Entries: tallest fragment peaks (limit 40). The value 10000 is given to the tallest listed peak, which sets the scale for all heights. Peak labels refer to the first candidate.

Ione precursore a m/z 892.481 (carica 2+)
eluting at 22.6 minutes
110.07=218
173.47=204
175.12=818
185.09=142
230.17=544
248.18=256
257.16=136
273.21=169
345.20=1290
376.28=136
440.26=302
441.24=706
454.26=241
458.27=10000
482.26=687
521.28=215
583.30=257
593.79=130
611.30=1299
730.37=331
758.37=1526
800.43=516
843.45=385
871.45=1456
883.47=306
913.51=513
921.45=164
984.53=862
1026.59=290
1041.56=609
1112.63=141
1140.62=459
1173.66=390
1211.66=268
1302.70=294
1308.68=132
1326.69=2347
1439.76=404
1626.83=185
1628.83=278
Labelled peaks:
immonium H 110.07
y1 175.12
internal PS 185.09
intact tag 230.17
y2-17 257.16
b1 345.20
y4-18 440.26
y4-17 441.24
a2 454.26
y4 458.27
b2 482.26
b7^2+ 521.28
a3 583.30
b3 611.30
a4 730.37
b4 758.37
y8 800.43
a5 843.45
b5 871.45
parent-18^2+ 883.47
y9 913.51
b6 984.53
y10 1026.59
b7 1041.56
a8 1112.63
b8 1140.62
y11 1173.66
b9 1211.66
y12 1302.70
b10-18 1308.68
b10 1326.69
y13 1439.76
What it could be:
* [TMT6plex]-DHEFILGVADPSVR (0.99)
PTMs: a TMT 6/10/11-plex tag on the N-terminus; Theoretical neutral mass: 1782.9467 Da; Share of listed intensity explained: 95%; Bonds covered: 11 of 13; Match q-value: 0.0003; Protein: Isocitrate lyase (CTHT_0010800, G0S0P9); Location: 286-299; Taxon: Chaetomium thermophilum; Observed mass: 1782.947 Da; Stretches of unproven order: P11-V13

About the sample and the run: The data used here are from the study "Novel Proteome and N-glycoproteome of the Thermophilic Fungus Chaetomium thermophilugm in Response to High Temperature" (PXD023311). Sample from Thermochaetoides thermophila. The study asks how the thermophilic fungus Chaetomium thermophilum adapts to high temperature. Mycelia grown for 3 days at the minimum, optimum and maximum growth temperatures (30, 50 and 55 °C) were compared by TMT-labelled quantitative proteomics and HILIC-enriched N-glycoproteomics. Sample conditions: strain: CGMCC 3.17990; material: mycelium; medium: CCM medium; time: 3 days growth; temperature: 30, 50 and 55 °C mixed in one TMT set; fraction: 12. The proteins underwent trypsin digestion. Instrument and fragmentation method: Q Exactive Plus, HCD.